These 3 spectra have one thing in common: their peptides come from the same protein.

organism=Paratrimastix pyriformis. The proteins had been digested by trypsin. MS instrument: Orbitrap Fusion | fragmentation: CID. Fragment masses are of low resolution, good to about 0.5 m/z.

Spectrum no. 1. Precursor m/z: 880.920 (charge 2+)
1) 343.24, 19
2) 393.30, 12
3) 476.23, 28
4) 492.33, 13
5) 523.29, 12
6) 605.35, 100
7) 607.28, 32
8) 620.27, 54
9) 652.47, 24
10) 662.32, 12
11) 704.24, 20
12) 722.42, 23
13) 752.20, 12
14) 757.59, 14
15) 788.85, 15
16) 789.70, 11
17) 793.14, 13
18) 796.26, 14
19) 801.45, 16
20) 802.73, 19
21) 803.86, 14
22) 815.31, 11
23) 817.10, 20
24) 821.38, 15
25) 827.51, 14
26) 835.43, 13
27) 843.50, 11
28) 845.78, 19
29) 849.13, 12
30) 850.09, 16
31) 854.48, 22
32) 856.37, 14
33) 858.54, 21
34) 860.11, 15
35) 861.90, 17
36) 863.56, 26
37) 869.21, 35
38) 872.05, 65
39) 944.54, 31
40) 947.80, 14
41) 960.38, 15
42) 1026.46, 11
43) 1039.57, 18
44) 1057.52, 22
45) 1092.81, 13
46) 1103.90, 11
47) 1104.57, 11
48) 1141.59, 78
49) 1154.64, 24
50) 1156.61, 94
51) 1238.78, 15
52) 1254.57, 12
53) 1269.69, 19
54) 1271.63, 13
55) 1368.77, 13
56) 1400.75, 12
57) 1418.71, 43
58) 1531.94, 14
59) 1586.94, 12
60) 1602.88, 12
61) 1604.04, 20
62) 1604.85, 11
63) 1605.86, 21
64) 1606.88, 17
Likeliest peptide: [TMT6plex]-IFDC[Carbamidomethyl]FNDLNSMR - 99%
Fragment annotation: 393.30 y3; 620.27 y5; 1156.61 y9; 1271.63 y10; 1418.71 y11; 343.24 b1; 605.35 b3; 1026.46 b6; 1141.59 b7; 1254.57 b8; 1368.77 b9; 1586.94 b11; 872.05 parent-H2O^2

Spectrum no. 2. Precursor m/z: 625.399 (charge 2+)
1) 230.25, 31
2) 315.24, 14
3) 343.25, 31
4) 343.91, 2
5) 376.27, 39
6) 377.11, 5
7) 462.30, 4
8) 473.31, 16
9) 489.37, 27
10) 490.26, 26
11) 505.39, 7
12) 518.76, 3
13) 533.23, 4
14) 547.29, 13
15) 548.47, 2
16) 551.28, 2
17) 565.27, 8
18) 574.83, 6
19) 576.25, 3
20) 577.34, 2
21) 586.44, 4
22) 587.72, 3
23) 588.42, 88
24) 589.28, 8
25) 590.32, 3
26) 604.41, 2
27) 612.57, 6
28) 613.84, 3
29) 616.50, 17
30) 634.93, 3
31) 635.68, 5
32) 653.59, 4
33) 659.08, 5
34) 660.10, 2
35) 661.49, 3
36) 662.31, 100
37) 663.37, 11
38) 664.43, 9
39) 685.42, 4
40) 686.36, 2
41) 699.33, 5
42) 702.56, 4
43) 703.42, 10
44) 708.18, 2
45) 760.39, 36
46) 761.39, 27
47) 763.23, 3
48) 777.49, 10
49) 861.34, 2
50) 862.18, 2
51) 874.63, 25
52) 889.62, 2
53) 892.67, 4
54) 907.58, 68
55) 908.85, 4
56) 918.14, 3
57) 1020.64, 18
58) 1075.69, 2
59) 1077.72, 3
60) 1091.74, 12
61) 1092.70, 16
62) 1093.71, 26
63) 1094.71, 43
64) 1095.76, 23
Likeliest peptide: [TMT6plex]-LFGDVIK[TMT6plex] - 99%
Fragment annotation: 376.27 y1; 489.37 y2; 588.42 y3; 703.42 y4; 760.39 y5; 907.58 y6; 343.25 b1; 490.26 b2; 547.29 b3; 662.31 b4; 874.63 b6; 685.42 y4-H2O; 473.31 b2-NH3; 315.24 a1; 462.30 a2; 616.50 parent-H2O^2; 377.11 y1 M+1; 548.47 b3 M+1; 589.28 y3 M+1; 663.37 b4 M+1

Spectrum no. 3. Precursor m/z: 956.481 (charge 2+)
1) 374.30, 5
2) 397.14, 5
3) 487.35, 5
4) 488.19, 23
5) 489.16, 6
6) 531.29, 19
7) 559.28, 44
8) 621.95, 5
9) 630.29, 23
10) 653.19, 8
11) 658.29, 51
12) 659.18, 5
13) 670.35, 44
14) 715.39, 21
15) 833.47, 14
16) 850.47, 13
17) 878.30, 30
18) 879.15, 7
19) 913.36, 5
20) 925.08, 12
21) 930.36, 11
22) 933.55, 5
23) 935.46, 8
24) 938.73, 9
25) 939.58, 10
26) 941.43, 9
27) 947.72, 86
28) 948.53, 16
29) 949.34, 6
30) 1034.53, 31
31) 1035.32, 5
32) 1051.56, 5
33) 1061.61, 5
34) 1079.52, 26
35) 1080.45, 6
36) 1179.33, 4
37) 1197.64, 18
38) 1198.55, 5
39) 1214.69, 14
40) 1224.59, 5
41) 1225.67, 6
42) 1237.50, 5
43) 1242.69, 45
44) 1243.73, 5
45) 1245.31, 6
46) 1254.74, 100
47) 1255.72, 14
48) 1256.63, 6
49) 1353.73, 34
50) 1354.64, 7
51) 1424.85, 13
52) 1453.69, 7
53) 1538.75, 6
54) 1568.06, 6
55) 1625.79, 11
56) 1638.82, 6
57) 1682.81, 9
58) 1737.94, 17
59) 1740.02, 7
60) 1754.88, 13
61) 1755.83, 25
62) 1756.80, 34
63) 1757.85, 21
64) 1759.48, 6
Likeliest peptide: [TMT6plex]-GSNAVGYSNYPNNAVR - 99%
Fragment annotation: 670.35 y6; 833.47 y7; 1034.53 y9; 1197.64 y10; 1254.74 y11; 1353.73 y12; 1424.85 y13; 1538.75 y14; 1625.79 y15; 374.30 b2; 488.19 b3; 559.28 b4; 658.29 b5; 715.39 b6; 878.30 b7; 1079.52 b9; 1242.69 b10; 1453.69 b12; 1638.82 b14; 1737.94 b15; 930.36 y8-NH3; 1237.50 y11-NH3; 1061.61 b9-H2O; 1224.59 b10-H2O; 1225.67 b10-NH3; 531.29 a4; 630.29 a5; 850.47 a7; 1051.56 a9; 1214.69 a10; 947.72 parent-H2O^2; 489.16 b3 M+1; 659.18 b5 M+1; 879.15 b7 M+1; 1080.45 b9 M+1; 1198.55 y10 M+1; 1243.73 b10 M+1; 1255.72 y11 M+1; 1354.64 y12 M+1

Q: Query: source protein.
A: acetyl-CoA carboxytransferase (PAPYR_5624, A0ABQ8UHD7).

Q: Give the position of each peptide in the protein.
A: GSNAVGYSNYPNNAVR (790-805), IFDCFNDLNSMR (821-832), LFGDVIK (1043-1049).

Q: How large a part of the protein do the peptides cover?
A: 3% coverage, from 35 of 1345 residues.